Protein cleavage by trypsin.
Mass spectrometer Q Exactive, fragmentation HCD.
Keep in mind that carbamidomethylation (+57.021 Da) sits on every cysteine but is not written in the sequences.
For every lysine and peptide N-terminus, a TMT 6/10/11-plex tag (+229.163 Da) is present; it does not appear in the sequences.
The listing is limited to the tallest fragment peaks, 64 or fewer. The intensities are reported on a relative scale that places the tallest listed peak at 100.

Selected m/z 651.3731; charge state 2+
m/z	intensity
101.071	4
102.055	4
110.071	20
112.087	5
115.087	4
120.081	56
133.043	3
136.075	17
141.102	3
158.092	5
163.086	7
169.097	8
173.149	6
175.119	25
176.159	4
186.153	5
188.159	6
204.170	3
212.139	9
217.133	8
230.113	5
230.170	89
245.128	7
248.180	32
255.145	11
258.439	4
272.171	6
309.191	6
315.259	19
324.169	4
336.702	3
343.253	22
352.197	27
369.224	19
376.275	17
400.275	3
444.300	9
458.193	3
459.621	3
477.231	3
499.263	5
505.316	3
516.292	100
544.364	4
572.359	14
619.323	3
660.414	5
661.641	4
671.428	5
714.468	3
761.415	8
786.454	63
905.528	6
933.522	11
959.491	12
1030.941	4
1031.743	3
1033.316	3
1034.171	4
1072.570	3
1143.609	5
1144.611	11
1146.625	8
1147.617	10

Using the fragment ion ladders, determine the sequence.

The precursor at m/z 651.3731, charge 2+, has a neutral mass of 1300.732 Da.

Stepping through the y ions from the C-terminus, beginning from water plus a proton (19.018):
y1 175.119: +156.101 = R
y2 272.171: +97.052 = P
y3 369.224: +97.053 = P
y4 516.292: +147.068 = F
y(n) 959.491: +443.199 = an unread stretch
Gap between the last y ion and the whole peptide (MH+): 342.25 = L/I with the terminal +229.16

b series, read from the N-terminus, beginning at a proton (1.007):
b1 343.253: +342.246 = L/I with the terminal +229.16
b2 444.300: +101.047 = T
b3 572.359: +128.059 = Q
b4 671.428: +99.069 = V
b5 786.454: +115.026 = D
b6 933.522: +147.068 = F
Beyond the last b ion, up to the whole peptide (MH+, less water): 350.21 = an unread stretch

The assignment is ITQVDFPPR, and calculation gives its mass as 1300.734 Da. The ladders do not distinguish L from I.

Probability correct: 0.99
Annotation: y(1) +R at 175.119 | y(2) +P at 272.171 | y(3) +P at 369.224 | y(4) +F at 516.292 | y(8) at 959.491 | b(1) +I at 343.253 | b(2) +T at 444.300 | b(3) +Q at 572.359 | b(4) +V at 671.428 | b(5) +D at 786.454 | b(6) +F at 933.522 | y(1)-NH3 at 158.092 | y(2)-NH3 at 255.145 | y(3)-NH3 at 352.197 | y(4)-NH3 at 499.263 | a(1) at 315.259 | a(3) at 544.364 | a(6) at 905.528 | int(FP-CO) at 217.133 | int(TQ) at 230.113 | int(FP) at 245.128 | Imm-Q at 101.071 | Imm-R-NH3 at 112.087 | Imm-F at 120.081 | tag ion at 230.170